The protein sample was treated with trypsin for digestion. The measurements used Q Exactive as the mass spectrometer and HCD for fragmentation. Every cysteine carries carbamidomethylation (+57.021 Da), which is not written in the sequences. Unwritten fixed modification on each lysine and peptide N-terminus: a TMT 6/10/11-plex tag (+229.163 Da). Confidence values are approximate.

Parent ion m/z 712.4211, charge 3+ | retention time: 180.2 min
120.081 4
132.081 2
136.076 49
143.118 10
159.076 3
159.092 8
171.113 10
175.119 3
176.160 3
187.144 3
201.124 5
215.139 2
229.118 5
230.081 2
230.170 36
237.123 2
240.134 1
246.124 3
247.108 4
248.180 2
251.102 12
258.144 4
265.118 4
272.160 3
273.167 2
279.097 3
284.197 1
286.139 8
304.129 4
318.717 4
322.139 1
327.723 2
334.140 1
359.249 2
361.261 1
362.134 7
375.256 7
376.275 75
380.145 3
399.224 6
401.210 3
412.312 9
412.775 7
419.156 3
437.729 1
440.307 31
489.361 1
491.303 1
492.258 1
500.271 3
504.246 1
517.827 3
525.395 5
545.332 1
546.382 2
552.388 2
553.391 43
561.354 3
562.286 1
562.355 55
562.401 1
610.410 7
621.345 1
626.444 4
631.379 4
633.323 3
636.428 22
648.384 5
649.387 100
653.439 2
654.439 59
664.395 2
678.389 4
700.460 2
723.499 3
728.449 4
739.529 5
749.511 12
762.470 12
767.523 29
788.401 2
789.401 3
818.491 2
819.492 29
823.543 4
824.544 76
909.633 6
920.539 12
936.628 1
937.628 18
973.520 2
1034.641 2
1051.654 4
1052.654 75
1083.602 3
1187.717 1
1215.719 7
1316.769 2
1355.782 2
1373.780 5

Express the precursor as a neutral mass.
Result 2134.241 Da; calc: (m/z − 1.00728) × 3.

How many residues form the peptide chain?
It has 15 residues.

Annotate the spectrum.
- 136.08: immonium Y
- 143.12: int LG-CO
- 159.08: int TG
- 159.09: immonium W
- 171.11: int LG
- 187.14: int LT-CO
- 201.12: int IS
- 215.14: int LT
- 229.12: int LD
- 230.17: whole tag
- 237.12: int YT-CO
- 240.13: int GIS-H2O
- 247.11: int YT-H2O
- 251.10: int DY-CO
- 258.14: int GIS
- 265.12: int YT
- 272.16: int TLG
- 273.17: y2-NH3++
- 279.10: int DY
- 284.20: int LGL
- 286.14: int GLD
- 304.13: int YTG-H2O
- 322.14: int YTG
- 359.25: y1-NH3
- 362.13: int DYT-H2O
- 376.28: y1
- 380.15: int DYT
- 399.22: int LGLD
- 412.31: a2
- 440.31: b2
- 525.40: a3
- 545.33: y2-NH3
- 553.39: b3
- 562.36: y2
- 626.44: a4
- 631.38: y3-H2O
- 636.43: b4-H2O
- 649.39: y3
- 654.44: b4
- 739.53: a5
- 749.51: b5-H2O
- 762.47: y4
- 767.52: b5
- 819.49: y5
- 824.54: b6
- 909.63: a7
- 920.54: y6
- 937.63: b7
- 1034.64: b8-H2O
- 1052.65: b8
- 1083.60: y7
- 1187.72: a9
- 1215.72: b9
- 1316.77: b10
- 1355.78: b11-H2O
- 1373.78: b11

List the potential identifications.
PLLTLGLDYTGISWK
Match confidence: very strong

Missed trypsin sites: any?
None.

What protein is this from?
Xaa-Pro aminopeptidase 1 (XPNPEP1, Q9NQW7), residues 165 to 179.

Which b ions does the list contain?
b2, b3, b4, b5, b6, b7, b8, b9, b10 and b11.

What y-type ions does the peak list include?
y1, y2, y3, y4, y5, y6 and y7.